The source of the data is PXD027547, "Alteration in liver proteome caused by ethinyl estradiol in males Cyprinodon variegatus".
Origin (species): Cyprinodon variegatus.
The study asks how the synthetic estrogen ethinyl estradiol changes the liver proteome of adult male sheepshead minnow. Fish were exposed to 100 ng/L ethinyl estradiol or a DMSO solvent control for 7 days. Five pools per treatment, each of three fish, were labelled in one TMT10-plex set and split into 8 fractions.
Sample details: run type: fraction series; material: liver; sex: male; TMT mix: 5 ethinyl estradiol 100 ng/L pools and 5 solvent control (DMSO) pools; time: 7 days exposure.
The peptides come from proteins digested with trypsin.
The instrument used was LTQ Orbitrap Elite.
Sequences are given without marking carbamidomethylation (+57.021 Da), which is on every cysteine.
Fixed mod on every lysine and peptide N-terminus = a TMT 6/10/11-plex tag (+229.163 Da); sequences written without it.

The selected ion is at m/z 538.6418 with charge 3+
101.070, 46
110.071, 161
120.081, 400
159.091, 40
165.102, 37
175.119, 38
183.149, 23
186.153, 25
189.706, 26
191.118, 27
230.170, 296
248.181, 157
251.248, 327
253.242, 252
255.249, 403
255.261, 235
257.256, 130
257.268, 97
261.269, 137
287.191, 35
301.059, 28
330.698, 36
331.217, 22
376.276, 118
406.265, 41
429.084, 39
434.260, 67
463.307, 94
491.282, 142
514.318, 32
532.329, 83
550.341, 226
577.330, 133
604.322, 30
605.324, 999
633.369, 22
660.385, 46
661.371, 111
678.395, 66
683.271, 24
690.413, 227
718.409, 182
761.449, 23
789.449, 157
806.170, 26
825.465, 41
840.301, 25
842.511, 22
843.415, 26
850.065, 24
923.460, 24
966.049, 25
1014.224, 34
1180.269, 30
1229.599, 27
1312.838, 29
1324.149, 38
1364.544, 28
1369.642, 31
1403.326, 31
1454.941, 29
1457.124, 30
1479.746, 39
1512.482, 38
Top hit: GFGNIAFQSSK, near certain
Modifications: only the fixed ones; Molecular formula: C68[13C]8H118N16[15N]2O20; Mass error: +3.5 ppm; Share of listed intensity explained: 55%; Backbone bonds with an ion: 10 of 10; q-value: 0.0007; Order not shown by the fragments: none
Peak assignments: 605.32 (b4+), 120.08 (imm F), 230.17 (intact tag), 690.41 (a5+), 550.34 (y3+), 718.41 (b5+), 789.45 (b6+), 491.28 (b3+), 577.33 (a4+), 376.28 (y1+), 661.37 (y4-NH3+), 463.31 (y2+), 532.33 (y3-H2O+), 434.26 (b2+), 678.40 (y4+), 101.07 (imm Q), 660.39 (y4-H2O+), 406.27 (a2+), 825.47 (y5+), 330.70 (y4-H2O++), 287.19 (b1+), 761.45 (a6+)